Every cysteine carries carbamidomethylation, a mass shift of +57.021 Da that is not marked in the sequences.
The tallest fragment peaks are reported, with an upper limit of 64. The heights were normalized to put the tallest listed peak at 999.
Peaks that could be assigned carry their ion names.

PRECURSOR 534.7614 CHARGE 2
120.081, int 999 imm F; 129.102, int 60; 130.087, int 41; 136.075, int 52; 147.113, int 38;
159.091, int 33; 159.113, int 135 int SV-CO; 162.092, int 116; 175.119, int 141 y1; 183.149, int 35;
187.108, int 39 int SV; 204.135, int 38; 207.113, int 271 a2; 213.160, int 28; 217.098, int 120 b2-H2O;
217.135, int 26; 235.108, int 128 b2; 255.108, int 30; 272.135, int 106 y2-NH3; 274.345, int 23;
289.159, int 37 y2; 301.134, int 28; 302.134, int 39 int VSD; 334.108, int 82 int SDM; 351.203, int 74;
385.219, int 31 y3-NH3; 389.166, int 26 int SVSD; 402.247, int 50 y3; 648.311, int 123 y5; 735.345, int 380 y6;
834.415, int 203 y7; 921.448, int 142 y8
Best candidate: FSVSDMINR
P(correct): 99%
Runners-up: none
PTMs: none; Elemental formula: C45H73N13O15S; Theoretical neutral mass: 1067.5070 Da; Share of listed intensity explained: 83%; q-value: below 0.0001; Source protein: ATP-dependent 6-phosphofructokinase (pfkA, B4F159); Location: 59-67; Taxon: Proteus mirabilis; Order taken from the database: D5-M6

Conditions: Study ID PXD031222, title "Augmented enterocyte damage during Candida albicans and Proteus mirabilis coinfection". Species listed for the study: Candida albicans and Proteus mirabilis HI4320. Recorded for this sample: strain: HI4320; medium: KBM cell culture medium; treatment: none (unconditioned medium); time: 5 h. The sample was digested using trypsin. Which instrument? Q Exactive HF.